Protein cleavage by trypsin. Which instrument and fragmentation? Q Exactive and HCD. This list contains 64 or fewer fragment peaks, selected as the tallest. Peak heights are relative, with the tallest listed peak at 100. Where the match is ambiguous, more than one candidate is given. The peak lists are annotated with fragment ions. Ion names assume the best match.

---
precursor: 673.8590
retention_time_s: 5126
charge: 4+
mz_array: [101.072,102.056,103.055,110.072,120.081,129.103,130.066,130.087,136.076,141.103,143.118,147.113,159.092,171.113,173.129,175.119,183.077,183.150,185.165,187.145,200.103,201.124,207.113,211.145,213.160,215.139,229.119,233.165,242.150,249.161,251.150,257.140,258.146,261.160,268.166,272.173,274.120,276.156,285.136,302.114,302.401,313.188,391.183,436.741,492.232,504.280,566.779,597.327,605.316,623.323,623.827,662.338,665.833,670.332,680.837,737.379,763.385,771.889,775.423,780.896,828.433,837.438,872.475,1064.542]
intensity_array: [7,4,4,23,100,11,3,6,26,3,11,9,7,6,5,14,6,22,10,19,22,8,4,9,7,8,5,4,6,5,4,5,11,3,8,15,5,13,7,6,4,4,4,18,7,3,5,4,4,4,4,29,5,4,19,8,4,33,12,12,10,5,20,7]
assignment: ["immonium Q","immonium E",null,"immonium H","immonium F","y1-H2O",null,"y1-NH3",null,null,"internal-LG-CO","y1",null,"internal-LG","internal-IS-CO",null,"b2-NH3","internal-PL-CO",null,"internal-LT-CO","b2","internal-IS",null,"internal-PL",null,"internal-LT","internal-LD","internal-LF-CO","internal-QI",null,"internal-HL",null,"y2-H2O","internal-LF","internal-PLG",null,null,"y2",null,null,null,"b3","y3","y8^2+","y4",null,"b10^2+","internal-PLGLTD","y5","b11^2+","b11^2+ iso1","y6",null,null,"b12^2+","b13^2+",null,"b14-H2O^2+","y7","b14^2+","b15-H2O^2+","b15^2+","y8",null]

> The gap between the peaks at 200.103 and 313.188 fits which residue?
A gap of 113.085 fits leucine or isoleucine (L/I), residue mass 113.084.

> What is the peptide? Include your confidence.
AQIQQSTHTHLDISLFPLGLTDEK [fairly confident]

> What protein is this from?
Coiled-coil domain-containing protein 91 (CCDC91, Q7Z6B0), residues 88 to 111.

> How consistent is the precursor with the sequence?
Since the calculated m/z is 673.8540, the error works out to +7.5 ppm.

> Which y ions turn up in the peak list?
y1, y2, y3, y4, y5, y6, y7 and y8.

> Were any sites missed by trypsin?
It has none.